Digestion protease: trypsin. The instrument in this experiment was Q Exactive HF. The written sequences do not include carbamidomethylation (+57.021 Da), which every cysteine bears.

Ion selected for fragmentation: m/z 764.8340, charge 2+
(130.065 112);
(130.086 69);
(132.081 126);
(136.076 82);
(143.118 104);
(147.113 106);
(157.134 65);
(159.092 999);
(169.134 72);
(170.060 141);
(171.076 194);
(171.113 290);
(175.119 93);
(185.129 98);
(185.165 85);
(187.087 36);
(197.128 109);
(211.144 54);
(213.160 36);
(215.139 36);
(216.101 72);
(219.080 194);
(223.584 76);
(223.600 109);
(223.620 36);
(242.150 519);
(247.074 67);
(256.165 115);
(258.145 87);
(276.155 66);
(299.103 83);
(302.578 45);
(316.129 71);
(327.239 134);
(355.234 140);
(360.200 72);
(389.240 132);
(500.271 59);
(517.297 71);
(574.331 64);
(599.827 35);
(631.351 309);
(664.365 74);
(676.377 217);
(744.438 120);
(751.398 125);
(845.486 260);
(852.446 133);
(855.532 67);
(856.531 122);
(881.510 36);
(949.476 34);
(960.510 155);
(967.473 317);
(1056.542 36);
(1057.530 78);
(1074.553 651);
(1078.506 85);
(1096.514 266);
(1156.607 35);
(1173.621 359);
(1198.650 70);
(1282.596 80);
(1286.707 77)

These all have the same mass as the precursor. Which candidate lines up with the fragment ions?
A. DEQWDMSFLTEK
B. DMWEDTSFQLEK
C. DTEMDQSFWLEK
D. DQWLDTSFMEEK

Answer: B
b and y ions matched: 2 for A, 11 for B, 3 for C and 2 for D.

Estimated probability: 0.99
Interpreted peaks:
- Imm-W, 159.092
- y8, 967.473
- y9, 1096.514
- a2, 219.080
- y7, 852.446
- y3, 389.240
- y6, 751.398
- y1, 147.113
- y2-H2O, 258.145
- y9-H2O, 1078.506
- y10, 1282.596
- y5, 664.365
- y4, 517.297
- y1-NH3, 130.086
- b2, 247.074
- y2, 276.155
- y4-NH3, 500.271
Probable second peptide in the scan: VAALVNDTIGTLAGGR (2+, m/z 764.43): b2 171.113, y1 175.119, b3 242.150, b4 355.234, y4 360.200, y6 574.331, y7 631.351, y8 744.438, y9 845.486, y10 960.510, y11 1074.553, y12 1173.621, y13 1286.707